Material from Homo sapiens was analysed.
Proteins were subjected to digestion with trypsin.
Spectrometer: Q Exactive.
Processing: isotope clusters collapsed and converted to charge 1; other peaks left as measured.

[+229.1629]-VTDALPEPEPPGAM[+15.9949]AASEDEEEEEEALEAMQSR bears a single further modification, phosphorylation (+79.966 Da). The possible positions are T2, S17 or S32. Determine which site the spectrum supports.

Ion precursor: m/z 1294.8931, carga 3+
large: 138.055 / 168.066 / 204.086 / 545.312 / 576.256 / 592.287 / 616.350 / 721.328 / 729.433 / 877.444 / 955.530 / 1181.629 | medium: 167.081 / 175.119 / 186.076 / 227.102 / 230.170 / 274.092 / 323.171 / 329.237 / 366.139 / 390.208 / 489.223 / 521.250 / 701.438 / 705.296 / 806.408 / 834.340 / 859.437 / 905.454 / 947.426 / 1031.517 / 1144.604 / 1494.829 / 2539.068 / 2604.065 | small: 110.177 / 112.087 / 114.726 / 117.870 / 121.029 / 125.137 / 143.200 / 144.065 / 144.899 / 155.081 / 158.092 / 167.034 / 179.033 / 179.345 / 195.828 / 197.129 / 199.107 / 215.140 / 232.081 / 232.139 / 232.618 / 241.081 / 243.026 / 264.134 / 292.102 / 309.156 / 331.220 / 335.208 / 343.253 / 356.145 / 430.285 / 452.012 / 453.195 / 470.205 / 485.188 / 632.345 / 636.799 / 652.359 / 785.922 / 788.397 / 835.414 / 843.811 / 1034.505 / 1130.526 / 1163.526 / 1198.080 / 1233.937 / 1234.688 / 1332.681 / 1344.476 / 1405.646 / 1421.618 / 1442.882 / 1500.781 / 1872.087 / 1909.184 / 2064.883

site: S17 | peptide: [+229.1629]-VTDALPEPEPPGAM[+15.9949]AAS[+79.9663]EDEEEEEEALEAMQSR. Compatible with b3 at 545.312, b4 at 616.350 and b5 at 729.433: S17. Not compatible: T2. The fragment evidence, y5 at 592.287, y6 at 721.328 and y8 at 905.454, agrees with S17 but not with S32.

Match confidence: 0.98
Labelled peaks: 112.087 (imm(R-17)), 155.081 (int(PG)), 158.092 (y1-17), 175.119 (y1), 199.107 (int(PE-28)), 227.102 (int(PE)), 230.170 (whole tag), 323.171 (int(PPGA)), 329.237 (b1), 356.145 (int(EPE)), 390.208 (y3), 430.285 (b2), 453.195 (int(PEPE)), 470.205 (int(PPGAM[+15.9949])), 521.250 (y4), 545.312 (b3), 592.287 (y5), 616.350 (b4), 701.438 (a5), 721.328 (y6), 729.433 (b5), 905.454 (y8), 955.530 (b7), 1163.526 (y10), 1181.629 (b9), 1421.618 (y12), 2604.065 (y24-98)